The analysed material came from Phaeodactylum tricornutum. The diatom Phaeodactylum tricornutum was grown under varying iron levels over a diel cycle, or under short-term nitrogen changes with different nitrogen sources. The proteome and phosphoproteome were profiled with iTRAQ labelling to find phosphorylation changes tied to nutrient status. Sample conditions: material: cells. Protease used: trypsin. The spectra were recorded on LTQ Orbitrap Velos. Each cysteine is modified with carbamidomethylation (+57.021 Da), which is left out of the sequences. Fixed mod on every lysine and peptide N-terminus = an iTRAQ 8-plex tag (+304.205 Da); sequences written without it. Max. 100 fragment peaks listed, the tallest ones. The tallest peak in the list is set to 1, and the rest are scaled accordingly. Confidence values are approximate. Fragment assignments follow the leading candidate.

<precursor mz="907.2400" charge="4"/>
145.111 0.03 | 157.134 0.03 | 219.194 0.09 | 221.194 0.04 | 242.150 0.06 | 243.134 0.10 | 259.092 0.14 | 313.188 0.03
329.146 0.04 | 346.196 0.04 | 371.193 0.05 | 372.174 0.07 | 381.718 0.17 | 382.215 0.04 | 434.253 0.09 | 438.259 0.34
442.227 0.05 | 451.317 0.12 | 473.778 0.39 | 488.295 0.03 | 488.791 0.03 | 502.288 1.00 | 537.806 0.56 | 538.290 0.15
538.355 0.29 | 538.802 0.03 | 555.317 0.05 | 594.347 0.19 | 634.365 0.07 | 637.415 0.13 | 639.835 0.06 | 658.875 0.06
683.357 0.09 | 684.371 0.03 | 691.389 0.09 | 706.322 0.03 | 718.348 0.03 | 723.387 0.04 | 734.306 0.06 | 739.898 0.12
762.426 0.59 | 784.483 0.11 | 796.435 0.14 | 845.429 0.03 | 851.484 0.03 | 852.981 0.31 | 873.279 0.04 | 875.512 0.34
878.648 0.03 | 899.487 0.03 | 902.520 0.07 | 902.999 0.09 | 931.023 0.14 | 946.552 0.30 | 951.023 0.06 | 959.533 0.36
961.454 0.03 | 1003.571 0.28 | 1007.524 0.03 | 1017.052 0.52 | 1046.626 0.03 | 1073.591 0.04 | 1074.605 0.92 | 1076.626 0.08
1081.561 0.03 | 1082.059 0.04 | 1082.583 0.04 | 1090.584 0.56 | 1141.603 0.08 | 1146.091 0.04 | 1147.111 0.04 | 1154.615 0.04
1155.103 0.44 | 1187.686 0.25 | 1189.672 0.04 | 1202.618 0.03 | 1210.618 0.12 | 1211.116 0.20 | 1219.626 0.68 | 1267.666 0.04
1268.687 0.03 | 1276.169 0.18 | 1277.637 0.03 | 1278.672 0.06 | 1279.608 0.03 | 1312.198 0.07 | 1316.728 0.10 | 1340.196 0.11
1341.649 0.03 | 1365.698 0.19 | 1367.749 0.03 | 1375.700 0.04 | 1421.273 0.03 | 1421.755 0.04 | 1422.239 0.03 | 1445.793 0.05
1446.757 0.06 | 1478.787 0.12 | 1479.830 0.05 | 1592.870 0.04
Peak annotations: 451.32 [y1+], 538.36 [y2+], 637.42 [y3+], 784.48 [y4+], 1141.60 [y7+], 1278.67 [y8+], 639.84 [y8++], 1365.70 [y9+], 683.36 [y9++], 1478.79 [y10+], 739.90 [y10++], 796.44 [y11++], 852.98 [y12++], 902.52 [y13++], 931.02 [y14++], 959.53 [y15++], 1017.05 [y16++], 1090.58 [y17++], 1155.10 [y18++], 1219.63 [y19++], 1276.17 [y20++], 1340.20 [y22++], 1375.70 [y23++], 434.25 [b1+], 634.37 [b3+], 691.39 [b4+], 762.43 [b5+], 875.51 [b6+], 946.55 [b7+], 1003.57 [b8+], 1074.61 [b9+], 1187.69 [b10+], 1316.73 [b11+], 1445.79 [b12+], 951.02 [y15-NH3++], 1081.56 [y17-H2O++], 1082.06 [y17-NH3++], 1146.09 [y18-H2O++], 1210.62 [y19-H2O++], 1211.12 [y19-NH3++], 1267.67 [y20-NH3++], 242.15 [internal LGA], 243.13 [internal IE], 259.09 [internal EE], 313.19 [internal GALA], 329.15 [internal DGGV], 371.19 [internal GAIE], 372.17 [internal IEE]
Possible identities:
  ESLGALAGAIEEFDGGVIIISHNNEFVSK as its M+1 isotope	almost certain
Mods: only the fixed ones; Intensity explained: 66%; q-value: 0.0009; Protein: ABC transporter domain-containing protein (PHATRDRAFT_27838, B7G0T6); Protein's organism: Phaeodactylum tricornutum; Neutral mass: 3624.931 Da (M+1 peak)